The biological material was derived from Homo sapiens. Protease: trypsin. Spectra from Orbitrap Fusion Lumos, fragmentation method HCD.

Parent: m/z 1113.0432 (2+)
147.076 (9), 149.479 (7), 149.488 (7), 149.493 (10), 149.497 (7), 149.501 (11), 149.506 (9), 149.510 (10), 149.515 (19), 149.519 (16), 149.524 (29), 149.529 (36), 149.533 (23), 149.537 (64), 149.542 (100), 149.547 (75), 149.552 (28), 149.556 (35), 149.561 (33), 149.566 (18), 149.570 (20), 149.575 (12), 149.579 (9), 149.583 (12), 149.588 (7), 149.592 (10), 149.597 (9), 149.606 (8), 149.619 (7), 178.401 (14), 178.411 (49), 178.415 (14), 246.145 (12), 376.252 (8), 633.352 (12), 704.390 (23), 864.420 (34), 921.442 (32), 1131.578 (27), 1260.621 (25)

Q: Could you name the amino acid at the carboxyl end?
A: Glutamine, written Q.

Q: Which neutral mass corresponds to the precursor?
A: The expression (m/z − 1.00728) × 2 evaluates to 2224.072 Da.

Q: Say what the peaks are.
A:
147.08 y1 +Q
246.15 y2 +V
376.25 b1 +[TMTpro]-A
633.35 b3 +QE
704.39 b4 +A
864.42 b5 +C[Carbamidomethyl]
921.44 b6 +G
1131.58 b8 +PL
1260.62 b9 +E

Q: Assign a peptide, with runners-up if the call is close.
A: [TMTpro]-AQEAC[Carbamidomethyl]GPLEM[Oxidation]DSALSVVQ
Probability correct: 0.99
Close rivals: none

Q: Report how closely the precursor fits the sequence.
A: The m/z calculates to 1113.0411, so the error is +1.9 ppm.

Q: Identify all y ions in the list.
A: y1 and y2.

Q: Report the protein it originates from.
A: Talin-1 (TLN1, Q9Y490), residues 1041 to 1058.

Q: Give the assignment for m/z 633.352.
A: Identity of m/z 633.352: b3 - the first 3 residues (AQE), charge 1+.